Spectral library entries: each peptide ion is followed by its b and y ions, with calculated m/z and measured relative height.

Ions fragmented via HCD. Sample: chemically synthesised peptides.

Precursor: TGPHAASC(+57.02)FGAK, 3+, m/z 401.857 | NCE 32
147.113 [1000] y1
159.076 [351] b2
211.624 [80] y4++
218.150 [376] y2
232.616 [82] b5++
256.129 [108] b3
275.171 [931] y3
291.639 [68] y5++
393.188 [122] b4
422.240 [847] y4
464.225 [241] b5
474.721 [885] y9++
523.248 [125] y10++
535.262 [180] b6
551.759 [433] y11++
582.270 [256] y5
622.294 [188] b7
669.302 [429] y6
740.340 [586] y7
782.325 [116] b8
811.377 [944] y8
948.436 [226] y9

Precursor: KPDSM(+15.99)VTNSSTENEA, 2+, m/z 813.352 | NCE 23
219.098 [34] y2
226.155 [12] b2
333.140 [182] y3
341.182 [20] b3
428.214 [15] b4
462.183 [46] y4
563.231 [51] y5
575.249 [35] b5
582.764 [16] b11++
647.285 [73] b12++
650.263 [31] y6
674.318 [187] b6
704.306 [217] b13++
737.295 [84] y7
768.828 [1000] b14++
775.365 [112] b7
851.338 [47] y8
889.408 [154] b8
952.385 [73] y9
976.440 [137] b9
1051.454 [17] y10
1063.472 [129] b10
1164.520 [135] b11
1293.563 [262] b12
1407.606 [96] b13

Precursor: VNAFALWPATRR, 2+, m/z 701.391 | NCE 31
175.119 [706] y1
214.119 [687] b2
285.156 [879] b3
331.220 [33] y2
393.722 [218] y6++
432.224 [127] b4
450.264 [124] y7++
485.783 [156] y8++
503.261 [250] b5
559.317 [164] y9++
594.835 [369] y10++
600.358 [1000] y5
616.345 [251] b6
651.857 [389] y11++
786.437 [448] y6
802.425 [147] b7
899.521 [281] y7
970.558 [268] y8
1117.626 [124] y9
1188.664 [65] y10
1227.663 [198] b11

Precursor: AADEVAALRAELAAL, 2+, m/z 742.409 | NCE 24
132.102 [122] y1
143.081 [160] b2
203.139 [459] y2
258.108 [102] b3
274.176 [171] y3
387.151 [216] b4
387.260 [120] y4
449.243 [28] b9++
484.762 [30] b10++
486.219 [289] b5
516.303 [22] y5
549.283 [385] b11++
557.257 [150] b6
587.340 [35] y6
605.825 [935] b12++
628.294 [136] b7
641.344 [1000] b13++
676.862 [305] b14++
741.378 [87] b8
743.441 [196] y7
856.525 [150] y8
897.479 [135] b9
927.562 [219] y9
968.516 [74] b10
998.599 [452] y10
1097.559 [326] b11
1210.643 [316] b12
1226.710 [18] y12
1281.680 [324] b13
1341.737 [16] y13
1352.717 [65] b14

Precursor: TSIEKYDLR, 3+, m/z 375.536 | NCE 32
175.119 [202] y1
189.087 [64] b2
288.203 [1000] y2
347.698 [58] y5++
403.230 [226] y3
412.219 [24] y6++
468.761 [14] y7++
512.277 [25] y8++
566.293 [363] y4
694.388 [291] y5
823.431 [330] y6

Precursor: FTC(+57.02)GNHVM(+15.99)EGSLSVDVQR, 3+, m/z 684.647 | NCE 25
175.119 [47] y1
249.123 [157] b2
402.246 [43] y3
408.732 [37] y7++
517.273 [196] y4
546.716 [28] b9++
616.341 [190] y5
618.742 [131] b11++
703.373 [545] y6
718.800 [40] b13++
816.457 [98] y7
822.394 [276] y15++
902.409 [1000] y16++
903.489 [52] y8
952.933 [268] y17++
960.511 [104] y9

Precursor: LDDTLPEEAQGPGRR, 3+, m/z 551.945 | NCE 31
175.119 [85] y1
229.118 [125] b2
344.145 [49] b3
371.209 [37] y7++
435.731 [50] y8++
445.193 [80] b4
548.778 [1000] y10++
605.320 [244] y11++
655.844 [292] y12++
713.358 [640] y13++
770.871 [475] y14++

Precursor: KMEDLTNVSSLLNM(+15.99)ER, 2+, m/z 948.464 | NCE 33
175.119 [318] y1
260.143 [192] b2
304.162 [83] y2
389.185 [323] b3
451.197 [65] y3
504.212 [509] b4
565.240 [245] y4
617.296 [323] b5
678.324 [216] y5
718.344 [196] b6
791.408 [129] y6
832.387 [134] b7
878.440 [271] y7
931.455 [306] b8
965.472 [1000] y8
1018.487 [65] b9
1064.541 [336] y9
1105.519 [60] b10
1178.583 [367] y10
1218.604 [56] b11
1279.631 [500] y11
1331.688 [35] b12
1392.715 [193] y12
1507.742 [136] y13
1636.785 [127] y14
1767.825 [67] y15

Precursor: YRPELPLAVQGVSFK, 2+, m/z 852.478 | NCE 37
147.113 [605] y1
294.181 [485] y2
320.172 [336] b2
381.213 [649] y3
435.248 [135] b7++
470.766 [373] b8++
480.282 [111] y4
520.300 [142] b9++
537.303 [291] y5
546.267 [289] b4
584.330 [28] b10++
612.840 [179] b11++
659.351 [348] b5
665.362 [145] y6
764.430 [87] y7
835.467 [52] y8
869.488 [347] b7
940.525 [1000] b8
1039.594 [530] b9
1045.604 [161] y10
1167.652 [174] b10
1224.674 [399] b11
1323.742 [137] b12
1384.783 [52] y13
1410.774 [34] b13

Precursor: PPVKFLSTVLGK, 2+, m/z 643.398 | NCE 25
147.113 [149] y1
195.113 [51] b2
204.134 [501] y2
294.181 [144] b3
317.218 [345] y3
416.287 [40] y4
422.276 [197] b4
485.292 [69] b9++
496.811 [65] y9++
517.334 [14] y5
541.834 [78] b10++
546.345 [85] y10++
569.345 [50] b5
570.345 [69] b11++
594.871 [1000] y11++
604.366 [102] y6
682.429 [88] b6
717.451 [103] y7
864.519 [228] y8
870.508 [56] b8
969.577 [224] b9
992.614 [146] y9
1082.661 [334] b10
1091.682 [93] y10
1139.682 [100] b11
1188.735 [134] y11

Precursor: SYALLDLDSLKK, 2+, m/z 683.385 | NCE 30
147.113 [145] y1
251.103 [708] b2
275.208 [99] y2
322.140 [1000] b3
388.292 [24] y3
435.224 [226] b4
466.277 [51] y8++
475.324 [101] y4
522.819 [74] y9++
548.308 [32] b5
558.337 [200] y10++
590.351 [77] y5
639.869 [39] y11++
663.335 [25] b6
703.435 [138] y6
776.419 [11] b7
818.462 [406] y7
931.546 [486] y8
1044.630 [215] y9
1115.667 [255] y10